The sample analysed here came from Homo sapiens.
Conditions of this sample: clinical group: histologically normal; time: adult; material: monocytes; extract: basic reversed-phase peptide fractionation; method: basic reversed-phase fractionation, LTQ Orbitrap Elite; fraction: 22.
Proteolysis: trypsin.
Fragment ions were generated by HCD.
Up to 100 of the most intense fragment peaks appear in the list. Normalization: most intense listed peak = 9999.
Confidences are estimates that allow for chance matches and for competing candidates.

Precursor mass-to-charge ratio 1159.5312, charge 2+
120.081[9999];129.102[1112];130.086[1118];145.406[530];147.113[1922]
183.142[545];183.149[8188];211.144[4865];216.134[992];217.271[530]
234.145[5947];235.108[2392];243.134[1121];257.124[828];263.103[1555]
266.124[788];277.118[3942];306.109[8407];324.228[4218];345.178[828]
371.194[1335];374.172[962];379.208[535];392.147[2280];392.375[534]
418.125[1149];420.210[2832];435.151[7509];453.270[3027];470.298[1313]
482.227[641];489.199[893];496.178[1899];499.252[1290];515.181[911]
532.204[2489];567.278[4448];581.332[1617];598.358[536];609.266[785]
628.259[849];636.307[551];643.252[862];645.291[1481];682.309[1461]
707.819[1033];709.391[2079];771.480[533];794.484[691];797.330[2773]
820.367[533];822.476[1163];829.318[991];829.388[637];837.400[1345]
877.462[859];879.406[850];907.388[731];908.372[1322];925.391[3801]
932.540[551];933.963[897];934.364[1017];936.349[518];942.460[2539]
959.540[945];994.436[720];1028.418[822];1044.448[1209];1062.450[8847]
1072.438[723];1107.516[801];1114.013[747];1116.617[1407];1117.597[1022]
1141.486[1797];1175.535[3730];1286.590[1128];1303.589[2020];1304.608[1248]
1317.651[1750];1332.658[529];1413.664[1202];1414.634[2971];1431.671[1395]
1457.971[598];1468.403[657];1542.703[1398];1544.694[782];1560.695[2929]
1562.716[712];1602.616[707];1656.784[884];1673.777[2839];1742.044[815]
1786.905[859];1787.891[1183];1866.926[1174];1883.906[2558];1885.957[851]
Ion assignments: 120.081: immonium F; 1062.450: y9; 306.109: b2; 183.149: PI-CO internal; 435.151: b3; 234.145: y2; 211.144: PI internal; 567.278: y5; 324.228: PIL internal; 277.118: FE internal; 925.391: y8; 1175.535: y10; 453.270: EPIL internal; 1414.634: y12-NH3; 1560.695: y13; 1673.777: y14; 420.210: y4; 797.330: y7; 1883.906: y16; 942.460: y16++; 532.204: b4; 235.108: DF-CO internal; 709.391: PILEQQ internal; 1303.589: y11; 147.113: y1; 496.178: HQDD internal; 581.332: PILEQ internal; 263.103: DF internal; 645.291: b5; 682.309: y6; 837.400: y14++; 371.194: LEQ internal; 908.372: y8-NH3; 499.252: LEQQ internal; 1044.448: y9-H2O; 243.134: LE internal; 130.086: y1-NH3; 129.102: y1-H2O; 707.819: y12-NH3++; 216.134: y2-H2O; 374.172: FEP internal; 257.124: QQ internal; 345.178: y3-H2O; 266.124: HQ internal; 907.388: y8-H2O; 379.208: QIH internal
Peptide: [+43.0058]-DFEPILEQQIHQDDFGESK
How sure: very strong, 99%
Other contenders: none in contention
Modified residues: carbamylation on the N-terminus
Theoretical neutral mass: 2317.0499 Da
Backbone bonds with an ion: 15 of 18
Protein: Elongator complex protein 1 (ELP1, O95163)
Species: Homo sapiens
Neutral mass: 2317.048 Da
Residues whose order the peaks leave open: D1-F2, E7-Q8, G16-E17